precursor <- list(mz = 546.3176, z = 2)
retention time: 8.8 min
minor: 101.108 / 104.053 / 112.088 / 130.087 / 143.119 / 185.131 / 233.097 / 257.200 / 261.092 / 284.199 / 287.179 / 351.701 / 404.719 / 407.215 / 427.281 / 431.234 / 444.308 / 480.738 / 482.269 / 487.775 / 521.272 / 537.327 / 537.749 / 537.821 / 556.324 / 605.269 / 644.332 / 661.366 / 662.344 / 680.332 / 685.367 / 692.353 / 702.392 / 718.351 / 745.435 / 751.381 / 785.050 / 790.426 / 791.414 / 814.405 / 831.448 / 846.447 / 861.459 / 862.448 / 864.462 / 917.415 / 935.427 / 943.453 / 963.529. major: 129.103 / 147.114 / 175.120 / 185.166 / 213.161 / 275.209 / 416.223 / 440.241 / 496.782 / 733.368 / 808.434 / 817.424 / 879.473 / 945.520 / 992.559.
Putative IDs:
* VLAFDRDKK, firm, 98%
Chemical formula: C49H82N14O14; Theoretical neutral mass: 1090.6135 Da; Mass error: +6.5 ppm; Explained intensity: 72%; Backbone bonds with an ion: 7 of 8; Protein: 30S ribosomal protein S1 (C3Y92_12240, A0A4P6HRL5); Location: 257-265
Matched peaks:
- 147.114: y1
- 275.209: y2
- 661.366: y5
- 808.434: y6
- 404.719: y6++
- 879.473: y7
- 440.241: y7++
- 992.559: y8
- 496.782: y8++
- 213.161: b2
- 284.199: b3
- 702.392: b6
- 351.701: b6++
- 817.424: b7
- 945.520: b8
- 129.103: y1-H2O
- 130.087: y1-NH3
- 257.200: y2-H2O
- 790.426: y6-H2O
- 791.414: y6-NH3
- 861.459: y7-H2O
- 862.448: y7-NH3
- 431.234: y7-H2O++
- 487.775: y8-H2O++
- 685.367: b6-NH3
- 185.166: a2
- 185.131: LA internal
- 101.108: immonium K
- 112.088: immonium R-NH3

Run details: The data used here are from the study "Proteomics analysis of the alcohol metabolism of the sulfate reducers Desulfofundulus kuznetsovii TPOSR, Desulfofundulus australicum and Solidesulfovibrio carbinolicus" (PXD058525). The sample: material: cells; genotype: wild type; treatment: electron donor: ethanol; dose: 20 mM; medium: sulfate basal medium with cobalt and vitamin B12; time: mid-exponential phase. enzyme=trypsin. Acquisition details: instrument Orbitrap Exploris 480, fragmentation HCD.